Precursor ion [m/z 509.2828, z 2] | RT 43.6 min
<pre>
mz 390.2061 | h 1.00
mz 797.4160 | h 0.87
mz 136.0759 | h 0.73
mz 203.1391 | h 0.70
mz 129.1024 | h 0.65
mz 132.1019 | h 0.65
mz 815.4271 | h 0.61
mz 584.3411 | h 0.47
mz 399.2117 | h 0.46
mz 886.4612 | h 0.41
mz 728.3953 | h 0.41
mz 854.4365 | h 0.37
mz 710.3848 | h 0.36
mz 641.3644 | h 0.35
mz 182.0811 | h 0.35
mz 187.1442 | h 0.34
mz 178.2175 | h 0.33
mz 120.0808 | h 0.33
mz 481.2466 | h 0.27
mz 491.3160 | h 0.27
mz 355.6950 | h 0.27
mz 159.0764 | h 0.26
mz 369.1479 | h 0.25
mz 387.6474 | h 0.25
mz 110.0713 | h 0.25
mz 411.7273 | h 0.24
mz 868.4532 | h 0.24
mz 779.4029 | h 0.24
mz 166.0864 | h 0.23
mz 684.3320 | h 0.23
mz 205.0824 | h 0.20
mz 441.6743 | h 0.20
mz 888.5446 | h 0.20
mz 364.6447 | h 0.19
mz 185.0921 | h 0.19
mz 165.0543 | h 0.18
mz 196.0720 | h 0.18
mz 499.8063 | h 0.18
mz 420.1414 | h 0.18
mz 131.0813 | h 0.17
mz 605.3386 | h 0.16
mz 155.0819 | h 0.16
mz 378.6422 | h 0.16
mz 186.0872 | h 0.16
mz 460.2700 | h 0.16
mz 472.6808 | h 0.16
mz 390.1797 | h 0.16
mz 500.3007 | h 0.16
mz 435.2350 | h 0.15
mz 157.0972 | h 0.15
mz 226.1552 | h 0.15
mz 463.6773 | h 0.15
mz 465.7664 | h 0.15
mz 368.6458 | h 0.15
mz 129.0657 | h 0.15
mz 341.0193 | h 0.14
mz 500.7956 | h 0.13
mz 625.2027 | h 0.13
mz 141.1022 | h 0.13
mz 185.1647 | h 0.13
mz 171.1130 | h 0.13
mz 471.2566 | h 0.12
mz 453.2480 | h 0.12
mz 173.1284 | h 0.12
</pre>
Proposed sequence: SPKSALGSSAL (99%)
Mods: none
Calculated monoisotopic mass: 1016.5502 Da
Explained intensity: 37%
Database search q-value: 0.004
Source protein: Tyrosine-protein kinase Fer (FER, P16591)
Taxon: Homo sapiens
Precursor neutral mass: 1016.551 Da
Identified fragments:
mz,ion
132.10,y1+
157.10,a2+
185.09,b2+
203.14,y2+
355.70,b8-H2O++
399.21,b9-H2O++
453.25,b5-H2O+
465.77,y10++
471.26,b5+
584.34,b6+
641.36,b7+
710.38,b8-H2O+
728.40,b8+
797.42,b9-H2O+
815.43,b9+
868.45,b10-H2O+
886.46,b10+

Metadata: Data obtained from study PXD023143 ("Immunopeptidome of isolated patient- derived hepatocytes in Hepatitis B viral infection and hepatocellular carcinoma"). The sample was sourced from Homo sapiens. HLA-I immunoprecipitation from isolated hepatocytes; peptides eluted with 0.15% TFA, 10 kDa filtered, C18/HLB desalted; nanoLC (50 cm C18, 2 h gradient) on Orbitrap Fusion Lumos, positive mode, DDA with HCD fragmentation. Conditions of this sample: extract: HLA-I bound peptides (immunoprecipitation). Protease: none. Setup: Orbitrap Fusion Lumos, HCD.